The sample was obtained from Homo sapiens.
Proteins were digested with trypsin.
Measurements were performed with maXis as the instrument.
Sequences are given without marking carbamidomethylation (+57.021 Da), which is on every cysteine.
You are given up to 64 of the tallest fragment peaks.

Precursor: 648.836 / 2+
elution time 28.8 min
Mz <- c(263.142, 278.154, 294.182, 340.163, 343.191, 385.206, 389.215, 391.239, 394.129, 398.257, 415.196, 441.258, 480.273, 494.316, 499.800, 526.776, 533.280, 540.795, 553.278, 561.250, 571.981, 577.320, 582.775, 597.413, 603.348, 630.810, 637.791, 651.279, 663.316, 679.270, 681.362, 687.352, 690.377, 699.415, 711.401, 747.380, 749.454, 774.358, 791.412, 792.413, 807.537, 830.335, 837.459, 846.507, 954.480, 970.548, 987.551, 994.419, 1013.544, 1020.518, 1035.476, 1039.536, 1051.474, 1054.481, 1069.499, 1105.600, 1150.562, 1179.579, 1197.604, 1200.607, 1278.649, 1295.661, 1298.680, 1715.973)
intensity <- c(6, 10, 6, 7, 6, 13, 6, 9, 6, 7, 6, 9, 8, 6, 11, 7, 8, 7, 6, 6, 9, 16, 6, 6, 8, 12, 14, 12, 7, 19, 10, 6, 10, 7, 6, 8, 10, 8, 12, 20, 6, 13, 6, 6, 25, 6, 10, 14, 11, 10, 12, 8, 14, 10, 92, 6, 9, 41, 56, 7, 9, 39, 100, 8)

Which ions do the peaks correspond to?
278.154	y_2 +MK
391.239	y_3 +I
577.320	y_4 +W
791.412	y_6 +VD
954.480	y_7 +Y
1069.499	y_8 +N[Deamidated]
1197.604	y_9 +K
1150.562	b_9
1179.579	y_9-H2O
415.196	int DWI

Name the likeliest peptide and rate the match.
VKN[Deamidated]YVDWIMK
How sure: near certain

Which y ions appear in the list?
y2, y3, y4, y6, y7, y8 and y9.